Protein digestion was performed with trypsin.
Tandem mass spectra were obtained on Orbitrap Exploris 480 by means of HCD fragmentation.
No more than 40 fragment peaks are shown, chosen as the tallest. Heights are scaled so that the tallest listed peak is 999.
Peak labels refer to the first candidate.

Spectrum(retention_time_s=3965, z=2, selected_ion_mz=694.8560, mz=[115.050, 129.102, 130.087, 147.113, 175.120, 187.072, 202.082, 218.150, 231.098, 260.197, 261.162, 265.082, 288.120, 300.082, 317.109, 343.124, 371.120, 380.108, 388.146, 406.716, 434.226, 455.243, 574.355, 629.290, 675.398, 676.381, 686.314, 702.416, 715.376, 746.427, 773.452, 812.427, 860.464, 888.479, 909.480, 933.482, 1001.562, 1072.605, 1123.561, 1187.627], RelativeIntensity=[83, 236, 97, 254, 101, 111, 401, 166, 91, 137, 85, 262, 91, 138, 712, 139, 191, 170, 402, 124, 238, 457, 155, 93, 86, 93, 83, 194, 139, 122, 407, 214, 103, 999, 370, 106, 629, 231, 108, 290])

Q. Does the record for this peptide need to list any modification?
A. Negative.

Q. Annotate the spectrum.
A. y1 at 147.113 | y2 at 260.197 | y5 at 574.355 | y6 at 702.416 | y7 at 773.452 | y8 at 888.479 | y9 at 1001.562 | y10 at 1072.605 | y11 at 1187.627 | b2 at 202.082 | b3 at 317.109 | b4 at 388.146 | y1-18 at 129.102 | y1-17 at 130.087 | b3-17 at 300.082 | b4-17 at 371.120 | int DA at 187.072

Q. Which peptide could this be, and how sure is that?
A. SNDALDAQSNIIK [confident]

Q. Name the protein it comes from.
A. Flagellin (flgL1, Q1MLC9, Rhizobium johnstonii), residues 292 to 304 (not unique: other genes encoding it, 16).